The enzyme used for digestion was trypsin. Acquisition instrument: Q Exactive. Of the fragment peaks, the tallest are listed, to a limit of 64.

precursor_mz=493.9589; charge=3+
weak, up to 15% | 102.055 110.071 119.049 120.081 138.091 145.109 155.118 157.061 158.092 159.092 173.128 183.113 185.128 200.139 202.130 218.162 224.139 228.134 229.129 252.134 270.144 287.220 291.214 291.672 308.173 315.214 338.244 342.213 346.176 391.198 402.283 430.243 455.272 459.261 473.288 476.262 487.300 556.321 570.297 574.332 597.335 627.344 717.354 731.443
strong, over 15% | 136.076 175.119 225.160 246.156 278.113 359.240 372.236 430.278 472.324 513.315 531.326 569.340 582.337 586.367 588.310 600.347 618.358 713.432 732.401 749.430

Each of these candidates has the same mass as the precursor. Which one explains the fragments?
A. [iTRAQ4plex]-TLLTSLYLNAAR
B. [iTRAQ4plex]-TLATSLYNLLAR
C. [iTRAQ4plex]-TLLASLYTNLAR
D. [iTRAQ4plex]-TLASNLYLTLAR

It's B: [iTRAQ4plex]-TLATSLYNLLAR. Compare the matched b and y ions: 4 for A, 10 for B, 6 for C and 4 for D.

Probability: 99%
Ion assignments: 136.076 is Y immonium, 145.109 is tag ion, 158.092 is y1-NH3, 175.119 is y1, 185.128 is int LA, 200.139 is int NL-CO, 218.162 is a1, 228.134 is int NL, 229.129 is y2-NH3, 246.156 is b1, 278.113 is int YN, 342.213 is y3-NH3, 359.240 is b2, 391.198 is int LYN, 402.283 is a3, 430.278 is b3, 472.324 is y4, 513.315 is b4-H2O, 531.326 is b4, 569.340 is y5-NH3, 586.367 is y5, 600.347 is b5-H2O, 618.358 is b5, 713.432 is b6-H2O, 731.443 is b6, 732.401 is y6-NH3, 749.430 is y6